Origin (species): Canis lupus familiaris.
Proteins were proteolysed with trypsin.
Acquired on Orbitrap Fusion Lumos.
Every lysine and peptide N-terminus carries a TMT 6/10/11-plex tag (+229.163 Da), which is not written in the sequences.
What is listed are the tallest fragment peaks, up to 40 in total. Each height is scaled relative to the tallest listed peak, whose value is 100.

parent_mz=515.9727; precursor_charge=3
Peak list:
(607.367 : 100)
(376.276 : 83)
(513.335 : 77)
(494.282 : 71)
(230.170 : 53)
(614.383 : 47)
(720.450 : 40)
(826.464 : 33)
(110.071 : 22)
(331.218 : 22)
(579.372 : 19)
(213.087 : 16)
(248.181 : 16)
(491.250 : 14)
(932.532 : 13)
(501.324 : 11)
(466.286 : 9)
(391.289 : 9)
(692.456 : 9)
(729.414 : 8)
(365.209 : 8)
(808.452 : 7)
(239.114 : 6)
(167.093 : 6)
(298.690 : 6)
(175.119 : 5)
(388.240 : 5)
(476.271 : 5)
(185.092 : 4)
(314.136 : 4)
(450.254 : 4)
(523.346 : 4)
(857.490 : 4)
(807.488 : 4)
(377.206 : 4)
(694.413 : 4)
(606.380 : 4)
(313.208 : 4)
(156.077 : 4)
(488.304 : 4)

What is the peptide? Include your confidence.
TYLLPDTHK
Estimated probability: 99%
Close rivals: -

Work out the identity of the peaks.
* 110.071 = imm(H)
* 185.092 = int. PD-CO
* 213.087 = int. PD
* 230.170 = tag ion
* 239.114 = int. TH
* 298.690 = y3-H2O++
* 314.136 = int. PDT
* 331.218 = b1+
* 365.209 = y4++
* 376.276 = y1+
* 466.286 = a2+
* 476.271 = b2-H2O+
* 494.282 = b2+
* 513.335 = y2+
* 579.372 = a3+
* 607.367 = b3+
* 614.383 = y3+
* 692.456 = a4+
* 720.450 = b4+
* 729.414 = y4+
* 808.452 = y5-H2O+
* 826.464 = y5+
* 932.532 = b6+

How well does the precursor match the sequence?
The error is -0.4 ppm relative to the theoretical m/z of 515.9729.